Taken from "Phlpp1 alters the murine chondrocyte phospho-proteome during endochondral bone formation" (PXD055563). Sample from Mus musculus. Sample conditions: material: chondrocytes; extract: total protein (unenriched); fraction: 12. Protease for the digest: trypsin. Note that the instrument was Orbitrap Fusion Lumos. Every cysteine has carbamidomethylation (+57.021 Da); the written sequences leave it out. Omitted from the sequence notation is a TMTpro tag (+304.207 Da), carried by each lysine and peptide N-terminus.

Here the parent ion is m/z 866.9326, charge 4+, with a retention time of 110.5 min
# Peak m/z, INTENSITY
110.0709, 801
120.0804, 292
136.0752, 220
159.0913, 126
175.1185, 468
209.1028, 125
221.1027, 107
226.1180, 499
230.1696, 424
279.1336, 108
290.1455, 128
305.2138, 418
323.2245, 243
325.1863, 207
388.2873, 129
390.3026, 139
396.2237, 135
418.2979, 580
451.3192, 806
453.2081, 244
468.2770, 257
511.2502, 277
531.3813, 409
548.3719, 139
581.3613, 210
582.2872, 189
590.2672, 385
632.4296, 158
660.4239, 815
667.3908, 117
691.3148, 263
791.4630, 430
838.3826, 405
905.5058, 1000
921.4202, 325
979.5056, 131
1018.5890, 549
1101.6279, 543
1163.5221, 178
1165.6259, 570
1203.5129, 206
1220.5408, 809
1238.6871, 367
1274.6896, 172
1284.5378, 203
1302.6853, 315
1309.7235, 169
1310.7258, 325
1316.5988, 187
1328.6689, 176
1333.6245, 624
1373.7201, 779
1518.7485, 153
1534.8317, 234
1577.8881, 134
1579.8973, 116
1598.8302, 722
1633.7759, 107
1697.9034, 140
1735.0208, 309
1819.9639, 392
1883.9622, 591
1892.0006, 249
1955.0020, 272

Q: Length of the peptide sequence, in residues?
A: Number of residues: 27.

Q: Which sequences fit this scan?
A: LLEMNLM(ox)HAPQVADAILGNQM(ox)FTHYDR [firm, 99%]

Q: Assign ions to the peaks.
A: 110.0709 imm. H, 120.0804 imm. F, 136.0752 imm. Y, 175.1185 y1, 209.1028 int HA, 226.1180 int PQ, 290.1455 y2, 305.2138 whole tag, 325.1863 int PQV, 390.3026 a1, 396.2237 int APQV, 418.2979 b1, 453.2081 y3, 511.2502 int PQVAD, 531.3813 b2, 582.2872 int PQVADA, 590.2672 y4, 632.4296 a3, 660.4239 b3, 691.3148 y5, 791.4630 b4, 838.3826 y6, 905.5058 b5, 921.4202 y7-CH4SO, 1018.5890 b6, 1101.6279 b7-CH4SO, 1163.5221 y9-CH4SO, 1165.6259 b7, 1220.5408 y10-CH4SO, 1238.6871 b8-CH4SO, 1274.6896 a8, 1284.5378 y10, 1302.6853 b8, 1309.7235 b9-CH4SO, 1333.6245 y11-CH4SO, 1373.7201 b9, 1534.8317 b11-CH4SO, 1598.8302 b11, 1697.9034 b12, 1819.9639 b14-CH4SO, 1883.9622 b14, 1955.0020 b15

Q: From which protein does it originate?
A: Clathrin heavy chain 1 (Cltc, Q68FD5), residues 584 to 610; number of other genes with the same peptide: 1.

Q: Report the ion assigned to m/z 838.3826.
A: That's y6 at m/z 838.3826, in other words the last 6 residues (FTHYDR), charge 1+.

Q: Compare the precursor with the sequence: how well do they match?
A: That is an error of 0.0 ppm, since the calculated m/z is 866.9326.